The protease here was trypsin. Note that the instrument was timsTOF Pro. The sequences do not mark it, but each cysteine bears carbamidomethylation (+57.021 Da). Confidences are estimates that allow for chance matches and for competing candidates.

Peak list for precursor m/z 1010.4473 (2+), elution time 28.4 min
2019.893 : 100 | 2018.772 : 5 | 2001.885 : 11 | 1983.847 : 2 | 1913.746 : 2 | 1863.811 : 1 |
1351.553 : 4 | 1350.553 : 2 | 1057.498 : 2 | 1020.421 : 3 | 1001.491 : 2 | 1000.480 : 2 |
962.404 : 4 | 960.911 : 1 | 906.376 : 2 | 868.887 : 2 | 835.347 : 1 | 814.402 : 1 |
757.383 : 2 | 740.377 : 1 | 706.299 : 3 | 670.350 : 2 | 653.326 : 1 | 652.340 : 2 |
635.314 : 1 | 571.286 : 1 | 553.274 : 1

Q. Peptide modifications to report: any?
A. No, nothing to report.

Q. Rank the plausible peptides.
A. VGQQGTVSGWGGAENNDESK
Posterior probability: 99%

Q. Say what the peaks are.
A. 553.274 (b6-H2O+); 571.286 (b6+); 652.340 (b7-H2O+); 653.326 (b7-NH3+); 670.350 (b7+); 706.299 (y6+); 757.383 (b8+); 814.402 (b9+); 835.347 (y7+); 906.376 (y8+); 960.911 (y19++); 1000.480 (b10+); 1020.421 (y10+); 1057.498 (b11+); 1350.553 (y13+); 1351.553 (y13+ M+1); 1863.811 (y18+); 2019.893 (prec+)

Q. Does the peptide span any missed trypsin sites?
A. Missed cleavages: none.

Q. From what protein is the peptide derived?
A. Complement component 1, s subcomponent (A0A674EWQ8, Salmo trutta), residues 559 to 578.